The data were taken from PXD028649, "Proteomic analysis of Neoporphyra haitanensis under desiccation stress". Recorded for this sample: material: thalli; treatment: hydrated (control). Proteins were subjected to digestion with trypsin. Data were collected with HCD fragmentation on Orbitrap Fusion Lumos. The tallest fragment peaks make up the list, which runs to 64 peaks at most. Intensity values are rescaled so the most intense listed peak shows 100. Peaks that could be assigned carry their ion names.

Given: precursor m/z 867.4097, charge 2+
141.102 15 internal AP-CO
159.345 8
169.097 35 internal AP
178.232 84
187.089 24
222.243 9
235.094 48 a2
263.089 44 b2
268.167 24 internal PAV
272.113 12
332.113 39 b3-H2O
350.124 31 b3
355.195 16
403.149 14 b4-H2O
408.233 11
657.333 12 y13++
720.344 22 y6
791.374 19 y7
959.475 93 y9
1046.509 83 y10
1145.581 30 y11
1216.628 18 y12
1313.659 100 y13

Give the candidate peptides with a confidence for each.
1. MMSAPAVSPAASEVEEK (99%)

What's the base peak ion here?
The peak at m/z 1313.659 is y13: the last 13 residues (PAVSPAASEVEEK), charge 1+.

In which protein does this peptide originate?
Large ribosomal subunit protein bL12c (rpl12, M9PR03), residues 43 to 59.

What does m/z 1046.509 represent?
Assignment for m/z 1046.509: y10, i.e. the last 10 residues (SPAASEVEEK), charge 1+.